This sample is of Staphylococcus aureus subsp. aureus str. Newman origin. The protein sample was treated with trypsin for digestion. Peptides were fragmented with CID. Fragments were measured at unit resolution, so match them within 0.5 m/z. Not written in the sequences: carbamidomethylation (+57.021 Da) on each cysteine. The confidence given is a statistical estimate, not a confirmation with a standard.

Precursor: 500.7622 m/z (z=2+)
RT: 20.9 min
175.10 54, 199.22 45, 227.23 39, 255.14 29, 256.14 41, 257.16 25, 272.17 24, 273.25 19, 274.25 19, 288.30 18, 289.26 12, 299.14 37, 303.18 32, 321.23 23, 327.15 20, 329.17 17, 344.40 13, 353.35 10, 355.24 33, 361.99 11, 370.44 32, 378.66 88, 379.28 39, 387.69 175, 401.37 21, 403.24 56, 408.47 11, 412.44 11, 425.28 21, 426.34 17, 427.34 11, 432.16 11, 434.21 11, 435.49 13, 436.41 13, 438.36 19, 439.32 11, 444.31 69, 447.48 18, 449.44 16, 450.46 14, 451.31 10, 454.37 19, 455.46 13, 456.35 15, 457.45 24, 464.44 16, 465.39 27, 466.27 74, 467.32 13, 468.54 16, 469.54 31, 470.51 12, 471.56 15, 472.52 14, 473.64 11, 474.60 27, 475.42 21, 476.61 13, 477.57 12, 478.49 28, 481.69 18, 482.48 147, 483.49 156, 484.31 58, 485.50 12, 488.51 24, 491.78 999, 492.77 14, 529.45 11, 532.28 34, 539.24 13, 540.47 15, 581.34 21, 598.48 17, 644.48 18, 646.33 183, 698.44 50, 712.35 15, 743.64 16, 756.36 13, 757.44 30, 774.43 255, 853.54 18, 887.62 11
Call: LLQNENNR
Confidence in the match: 0.99
Competing matches: none
Monoisotopic mass: 999.5098 Da
Intensity explained: 56%
Protein: Uncharacterized protein (NWMN_0039, A0A0H3K673)
Observed mass: 999.510 Da
Identified fragments: y1 (175.10), y3 (403.24), y4 (532.28), y5 (646.33), y6 (774.43), y6^2+ (387.69), y7^2+ (444.31), b2 (227.23), b3 (355.24), y2-NH3 (272.17), y6-NH3 (757.44), y6-H2O^2+ (378.66), b5-NH3 (581.34), a2 (199.22), precursor-H2O^2+ (491.78)